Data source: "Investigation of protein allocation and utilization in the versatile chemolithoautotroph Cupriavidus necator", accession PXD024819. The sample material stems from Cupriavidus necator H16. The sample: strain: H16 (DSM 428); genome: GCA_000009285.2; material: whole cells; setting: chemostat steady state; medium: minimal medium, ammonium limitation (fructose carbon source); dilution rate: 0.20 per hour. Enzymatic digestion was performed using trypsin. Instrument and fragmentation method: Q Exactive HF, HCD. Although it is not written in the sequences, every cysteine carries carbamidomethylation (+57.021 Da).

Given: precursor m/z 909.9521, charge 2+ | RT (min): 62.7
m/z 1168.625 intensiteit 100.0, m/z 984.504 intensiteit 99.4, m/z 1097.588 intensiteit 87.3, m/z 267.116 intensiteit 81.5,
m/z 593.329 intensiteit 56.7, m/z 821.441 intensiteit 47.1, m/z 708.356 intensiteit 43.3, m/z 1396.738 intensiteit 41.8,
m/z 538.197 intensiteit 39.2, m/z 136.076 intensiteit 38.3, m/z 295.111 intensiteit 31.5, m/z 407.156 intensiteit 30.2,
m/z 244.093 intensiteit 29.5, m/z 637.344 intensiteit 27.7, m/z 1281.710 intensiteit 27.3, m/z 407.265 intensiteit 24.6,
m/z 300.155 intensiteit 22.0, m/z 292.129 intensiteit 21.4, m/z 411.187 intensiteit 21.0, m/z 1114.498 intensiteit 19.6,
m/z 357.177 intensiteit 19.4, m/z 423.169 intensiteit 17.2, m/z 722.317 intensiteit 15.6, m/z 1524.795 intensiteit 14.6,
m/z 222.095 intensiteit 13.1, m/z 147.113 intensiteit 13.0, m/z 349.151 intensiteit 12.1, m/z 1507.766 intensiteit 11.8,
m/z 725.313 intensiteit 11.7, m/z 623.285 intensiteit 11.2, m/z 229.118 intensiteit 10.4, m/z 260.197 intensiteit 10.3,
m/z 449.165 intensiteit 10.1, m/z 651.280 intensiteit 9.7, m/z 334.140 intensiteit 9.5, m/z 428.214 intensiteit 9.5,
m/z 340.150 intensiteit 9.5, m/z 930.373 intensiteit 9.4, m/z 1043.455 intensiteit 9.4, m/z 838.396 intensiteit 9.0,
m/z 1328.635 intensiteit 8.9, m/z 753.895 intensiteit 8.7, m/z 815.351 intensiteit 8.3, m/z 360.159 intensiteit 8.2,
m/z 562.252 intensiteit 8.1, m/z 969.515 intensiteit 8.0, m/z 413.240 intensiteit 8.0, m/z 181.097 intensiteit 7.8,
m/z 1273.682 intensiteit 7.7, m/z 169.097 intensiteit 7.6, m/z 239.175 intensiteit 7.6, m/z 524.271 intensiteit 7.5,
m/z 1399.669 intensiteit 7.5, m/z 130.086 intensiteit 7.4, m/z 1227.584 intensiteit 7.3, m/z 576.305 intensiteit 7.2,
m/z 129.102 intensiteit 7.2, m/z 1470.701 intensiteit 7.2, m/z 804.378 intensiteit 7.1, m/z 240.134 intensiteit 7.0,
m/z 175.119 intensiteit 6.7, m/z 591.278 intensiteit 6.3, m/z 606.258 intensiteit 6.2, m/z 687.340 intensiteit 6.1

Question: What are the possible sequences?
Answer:
  MYQDLALYIDGEFIK (99%)

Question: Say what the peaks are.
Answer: y1-18 at 129.10 | y1-17 at 130.09 | immonium Y at 136.08 | y1 at 147.11 | internal DL at 229.12 | internal QD at 244.09 | y2 at 260.20 | a2 at 267.12 | internal YQ at 292.13 | b2 at 295.11 | internal DLA at 300.16 | internal GEF at 334.14 | internal QDL at 357.18 | internal YQD at 407.16 | y3 at 407.27 | internal DLAL at 413.24 | b3 at 423.17 | internal QDLA at 428.21 | internal DGEF at 449.17 | b4 at 538.20 | y5-17 at 576.31 | y5 at 593.33 | a5 at 623.29 | b5 at 651.28 | y6 at 708.36 | b6 at 722.32 | y13-18^2+ at 753.90 | y7 at 821.44 | y8 at 984.50 | y9 at 1097.59 | y10 at 1168.63 | y11 at 1281.71 | y12 at 1396.74 | y13-17 at 1507.77 | y13 at 1524.80

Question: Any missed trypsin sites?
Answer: Missed cleavages: none.

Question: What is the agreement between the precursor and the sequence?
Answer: Against the calculated m/z of 909.9528, the error is -0.7 ppm.